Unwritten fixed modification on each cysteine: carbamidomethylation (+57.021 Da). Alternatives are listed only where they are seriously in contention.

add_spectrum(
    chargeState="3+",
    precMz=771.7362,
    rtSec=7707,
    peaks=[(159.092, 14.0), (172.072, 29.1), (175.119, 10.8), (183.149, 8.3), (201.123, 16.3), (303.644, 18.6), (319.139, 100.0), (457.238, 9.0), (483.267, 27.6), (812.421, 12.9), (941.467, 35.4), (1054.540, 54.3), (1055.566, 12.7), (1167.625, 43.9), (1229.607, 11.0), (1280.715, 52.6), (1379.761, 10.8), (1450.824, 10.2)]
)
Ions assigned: 172.072 -> b2, 201.123 -> internal-SL, 319.139 -> b3, 483.267 -> y4, 812.421 -> y7, 941.467 -> y8, 1054.540 -> y9, 1167.625 -> y10, 1280.715 -> y11, 1450.824 -> y13
Top hit: NGFVMGEGAAVLILESLEHAQK, good
Modified residues: none | Formula: C102H165N27O32S | Calculated monoisotopic mass: 2312.1835 Da | Precursor mass error: +1.4 ppm | Share of listed intensity explained: 80% | Bonds covered: 9 of 21 | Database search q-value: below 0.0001 | Protein's organism: Streptococcus mutans | Stretches of unproven order: N1-G2, V4-A9, A10-V11, S16-E18, H19-K22

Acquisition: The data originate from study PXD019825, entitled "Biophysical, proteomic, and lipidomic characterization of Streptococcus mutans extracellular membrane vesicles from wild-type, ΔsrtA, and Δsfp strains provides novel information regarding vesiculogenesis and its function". Material from Streptococcus mutans serotype C was analysed. Experimental condition: material: cytoplasmic membrane; medium: Terleckyj defined medium; genotype: srtA deletion. The protein sample was treated with trypsin for digestion. MS instrument: Q Exactive HF.